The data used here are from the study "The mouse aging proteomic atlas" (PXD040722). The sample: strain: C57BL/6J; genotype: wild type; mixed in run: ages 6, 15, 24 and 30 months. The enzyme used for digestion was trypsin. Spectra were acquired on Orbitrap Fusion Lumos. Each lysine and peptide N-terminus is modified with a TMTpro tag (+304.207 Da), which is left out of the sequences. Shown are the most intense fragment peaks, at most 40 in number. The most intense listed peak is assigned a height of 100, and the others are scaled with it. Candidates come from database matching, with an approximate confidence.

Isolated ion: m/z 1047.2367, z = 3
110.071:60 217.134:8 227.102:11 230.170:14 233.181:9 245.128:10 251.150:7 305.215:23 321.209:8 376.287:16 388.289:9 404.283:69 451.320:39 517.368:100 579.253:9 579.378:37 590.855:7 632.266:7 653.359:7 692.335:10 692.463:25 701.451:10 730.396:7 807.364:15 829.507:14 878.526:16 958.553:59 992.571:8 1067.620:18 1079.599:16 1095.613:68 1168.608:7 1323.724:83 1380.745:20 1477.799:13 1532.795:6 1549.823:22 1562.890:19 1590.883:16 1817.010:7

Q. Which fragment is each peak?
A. immonium H at 110.071, internal PF-CO at 217.134, internal PE at 227.102, internal PF at 245.128, internal HL at 251.150, intact tag at 305.215, a1 at 376.287, b1 at 404.283, y1 at 451.320, b2 at 517.368, internal PSQEH at 579.253, y2 at 579.378, internal PFSNGE at 632.266, b9-H2O++ at 653.359, internal PSQEHL at 692.335, y3 at 692.463, b4 at 701.451, b11-H2O++ at 730.396, b5 at 829.507, y5 at 878.526, b6 at 958.553, y6 at 992.571, a7 at 1067.620, y7 at 1079.599, b7 at 1095.613, b9 at 1323.724, b10 at 1380.745, b11 at 1477.799, y11-NH3 at 1532.795, y11 at 1549.823, a12 at 1562.890, b12 at 1590.883

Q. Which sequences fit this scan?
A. VIPSQEHLDGPLPEPFSNGEIQK (0.99)

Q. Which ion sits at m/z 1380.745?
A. The peak at m/z 1380.745 is b10: the first 10 residues (VIPSQEHLDG), charge 1+.

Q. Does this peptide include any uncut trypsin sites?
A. None present.